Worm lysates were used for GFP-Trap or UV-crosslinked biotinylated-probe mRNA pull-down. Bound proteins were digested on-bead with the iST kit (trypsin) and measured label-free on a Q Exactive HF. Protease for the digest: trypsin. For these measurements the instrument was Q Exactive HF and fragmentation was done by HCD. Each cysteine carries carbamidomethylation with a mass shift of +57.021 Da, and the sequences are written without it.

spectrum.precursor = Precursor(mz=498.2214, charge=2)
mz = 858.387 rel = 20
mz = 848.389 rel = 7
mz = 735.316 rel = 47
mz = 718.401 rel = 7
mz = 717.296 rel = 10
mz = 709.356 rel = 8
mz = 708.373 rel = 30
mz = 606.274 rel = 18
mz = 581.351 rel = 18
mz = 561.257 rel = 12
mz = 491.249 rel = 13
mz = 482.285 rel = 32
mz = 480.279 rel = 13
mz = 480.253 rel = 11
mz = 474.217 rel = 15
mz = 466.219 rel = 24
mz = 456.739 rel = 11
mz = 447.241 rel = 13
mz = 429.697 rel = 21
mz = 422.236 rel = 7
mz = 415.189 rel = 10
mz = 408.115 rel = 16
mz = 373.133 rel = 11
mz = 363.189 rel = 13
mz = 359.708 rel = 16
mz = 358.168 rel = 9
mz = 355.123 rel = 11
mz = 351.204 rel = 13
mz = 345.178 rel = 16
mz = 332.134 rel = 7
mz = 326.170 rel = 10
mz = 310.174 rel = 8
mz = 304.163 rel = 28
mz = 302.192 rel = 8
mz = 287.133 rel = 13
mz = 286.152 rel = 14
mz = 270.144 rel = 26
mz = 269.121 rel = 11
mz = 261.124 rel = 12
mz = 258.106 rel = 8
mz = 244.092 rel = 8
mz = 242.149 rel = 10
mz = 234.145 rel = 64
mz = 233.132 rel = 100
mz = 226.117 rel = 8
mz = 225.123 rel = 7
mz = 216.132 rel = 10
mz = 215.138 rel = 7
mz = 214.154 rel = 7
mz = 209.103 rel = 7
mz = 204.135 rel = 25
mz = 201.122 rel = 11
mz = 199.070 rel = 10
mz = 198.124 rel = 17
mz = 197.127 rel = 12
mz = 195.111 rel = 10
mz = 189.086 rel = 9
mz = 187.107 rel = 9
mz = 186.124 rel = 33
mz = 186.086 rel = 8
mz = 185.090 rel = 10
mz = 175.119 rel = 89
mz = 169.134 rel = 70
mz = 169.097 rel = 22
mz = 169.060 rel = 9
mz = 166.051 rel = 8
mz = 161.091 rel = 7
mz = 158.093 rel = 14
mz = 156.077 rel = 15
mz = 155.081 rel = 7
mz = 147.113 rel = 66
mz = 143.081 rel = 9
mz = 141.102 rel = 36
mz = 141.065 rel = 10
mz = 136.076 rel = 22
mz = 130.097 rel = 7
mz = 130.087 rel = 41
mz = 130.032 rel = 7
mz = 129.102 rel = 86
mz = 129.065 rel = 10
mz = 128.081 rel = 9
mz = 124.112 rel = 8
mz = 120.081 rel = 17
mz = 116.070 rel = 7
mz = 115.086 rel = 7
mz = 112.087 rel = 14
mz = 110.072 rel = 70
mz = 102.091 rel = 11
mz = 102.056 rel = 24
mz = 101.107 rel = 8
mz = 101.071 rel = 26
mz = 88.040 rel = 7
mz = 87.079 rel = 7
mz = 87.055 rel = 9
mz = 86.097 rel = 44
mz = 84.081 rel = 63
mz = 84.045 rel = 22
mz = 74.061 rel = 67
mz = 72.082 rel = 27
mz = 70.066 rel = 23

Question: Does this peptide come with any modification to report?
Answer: Yes, it bears oxidation on M1.

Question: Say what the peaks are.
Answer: 147.11 -> y1; 234.15 -> y2; 363.19 -> y3; 491.25 -> y4; 606.27 -> y5; 735.32 -> y6; 848.39 -> y7; 261.12 -> b2; 129.10 -> y1-18; 130.09 -> y1-17; 216.13 -> y2-18; 345.18 -> y3-18; 474.22 -> y4-17; 717.30 -> y6-18; 197.13 -> b2-64; 326.17 -> b3-64; 233.13 -> a2; 466.22 -> prec-64(2+); 355.12 -> int EDQ-18; 373.13 -> int EDQ; 84.05 -> E-18 immonium; 84.08 -> K-17 immonium; 86.10 -> L/I immonium; 88.04 -> D immonium; 101.07 -> Q immonium; 101.11 -> K immonium; 102.06 -> E immonium

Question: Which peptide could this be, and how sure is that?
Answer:
  M[+15.9949]IEDQESK (99%)

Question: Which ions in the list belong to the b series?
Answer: b2.

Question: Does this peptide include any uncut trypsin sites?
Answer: It has none.